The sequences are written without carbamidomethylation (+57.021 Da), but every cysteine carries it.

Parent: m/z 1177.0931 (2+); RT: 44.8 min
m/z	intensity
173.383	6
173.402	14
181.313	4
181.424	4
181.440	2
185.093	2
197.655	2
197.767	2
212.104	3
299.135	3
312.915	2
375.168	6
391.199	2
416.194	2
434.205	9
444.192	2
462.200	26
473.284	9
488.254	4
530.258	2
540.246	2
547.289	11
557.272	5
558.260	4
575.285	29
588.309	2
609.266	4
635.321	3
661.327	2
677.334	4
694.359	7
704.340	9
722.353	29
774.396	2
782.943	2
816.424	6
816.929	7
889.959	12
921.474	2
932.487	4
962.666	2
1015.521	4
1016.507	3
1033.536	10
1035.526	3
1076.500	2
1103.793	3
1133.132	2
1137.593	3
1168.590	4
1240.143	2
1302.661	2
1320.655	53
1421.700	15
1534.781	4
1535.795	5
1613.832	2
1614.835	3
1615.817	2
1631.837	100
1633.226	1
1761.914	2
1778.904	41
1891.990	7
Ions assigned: {"b2": 185.093, "internal-PN": 212.104, "b3": 299.135, "internal-PNY": 375.168, "internal-NYI": 391.199, "a4": 434.205, "b4-18": 444.192, "b4": 462.200, "y4": 473.284, "internal-PNYI": 488.254, "a5": 547.289, "b5-18": 557.272, "b5-17": 558.260, "b5": 575.285, "y5": 588.309, "internal-PNYIF": 635.321, "a6": 694.359, "b6-18": 704.340, "b6": 722.353, "y15(2+)": 816.424, "y15(2+)+i": 816.929, "y16(2+)": 889.959, "y8": 921.474, "b8": 932.487, "b9-18": 1015.521, "b9-17": 1016.507, "b9": 1033.536, "y9": 1035.526, "precursor-17(2+)": 1168.590, "y12": 1320.655, "y13": 1421.700, "y14": 1534.781, "y14+i": 1535.795, "y15-18": 1613.832, "y15-18+i": 1614.835, "y15": 1631.837, "y16": 1778.904, "y17": 1891.990}
Leading candidate: SPNYIFPLTPSTNFSVDNLAR (confidence 0.99)
Modified residues: none
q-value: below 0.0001
From protein: Periplasmic oligopeptide-binding protein (oppA, A0A0D8FXN5)
Location: 68-88

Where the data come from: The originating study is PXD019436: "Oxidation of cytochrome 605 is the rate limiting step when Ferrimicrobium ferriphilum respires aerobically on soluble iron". Organism: Ferrimicrobium acidiphilum DSM 19497. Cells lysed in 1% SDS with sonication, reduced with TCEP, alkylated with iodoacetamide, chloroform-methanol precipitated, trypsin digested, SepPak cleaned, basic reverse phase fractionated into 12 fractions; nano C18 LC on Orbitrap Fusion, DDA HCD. Experimental condition: run type: fraction series; strain: DSM 19497; material: cells; fraction: basic reverse phase fraction 03. Digestion was done with trypsin. Data were collected with HCD fragmentation on Orbitrap Fusion.